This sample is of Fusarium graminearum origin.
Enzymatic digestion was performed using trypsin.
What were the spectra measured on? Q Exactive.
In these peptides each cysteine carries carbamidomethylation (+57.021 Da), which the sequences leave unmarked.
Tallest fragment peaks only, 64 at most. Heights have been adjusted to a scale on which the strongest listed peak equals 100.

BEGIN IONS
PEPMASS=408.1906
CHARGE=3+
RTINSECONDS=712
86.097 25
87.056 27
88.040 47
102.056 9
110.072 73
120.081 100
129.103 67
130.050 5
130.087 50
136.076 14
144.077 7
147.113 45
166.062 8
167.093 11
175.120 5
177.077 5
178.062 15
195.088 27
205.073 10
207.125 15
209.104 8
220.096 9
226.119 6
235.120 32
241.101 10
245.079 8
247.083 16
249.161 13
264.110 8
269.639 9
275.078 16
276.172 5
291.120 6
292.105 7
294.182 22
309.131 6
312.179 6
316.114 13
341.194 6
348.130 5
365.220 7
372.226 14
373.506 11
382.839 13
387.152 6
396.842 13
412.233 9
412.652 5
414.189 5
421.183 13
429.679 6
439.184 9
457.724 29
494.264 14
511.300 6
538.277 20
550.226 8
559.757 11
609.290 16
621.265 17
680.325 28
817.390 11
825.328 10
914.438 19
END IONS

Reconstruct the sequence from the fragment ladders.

The precursor ion (m/z 408.1906, charge 3+) has a neutral mass of 1221.550 Da.

The y-ion series, read from the C-terminus, with a start of 19.018 (water plus a proton):
y1 147.113: +128.095 = K
y2 294.182: +147.069 = F
y3 365.220: +71.038 = A
y4 494.264: +129.044 = E
y5 609.290: +115.026 = D
y6 680.325: +71.035 = A
y7 817.390: +137.065 = H
y8 914.438: +97.048 = P
The whole peptide (MH+) lies 308.12 above the last y ion, matching residues not identified by this step

So far the sequence reads <gap 308.12>PHADEAFK, with masses in place of the unread parts.

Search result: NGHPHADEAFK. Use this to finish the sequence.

NGH accounts for the 308.12 gap (calc. 308.123).
Total: 1221.553 Da calculated, 1221.550 Da from the precursor.

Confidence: 99%
Assigned peaks:
mz,ion
120.081,Imm-F
110.072,Imm-H
129.103,y1-H2O
130.087,y1-NH3
88.040,Imm-D
147.113,y1
235.120,HP internal
457.724,y8^2+
680.325,y6
87.056,a1
195.088,GH internal
294.182,y2
914.438,y8
621.265,PHADEA internal
609.290,y5
207.125,HP-CO internal
494.264,y4
316.114,ADE internal
421.183,PHAD internal
817.390,y7
167.093,GH-CO internal
102.056,Imm-E
209.104,HA internal
550.226,PHADE internal
245.079,DE internal
365.220,y3
144.077,a2
292.105,b3-NH3
291.120,b3-H2O
429.679,b8^2+
309.131,b3
387.152,ADEA internal
276.172,y2-H2O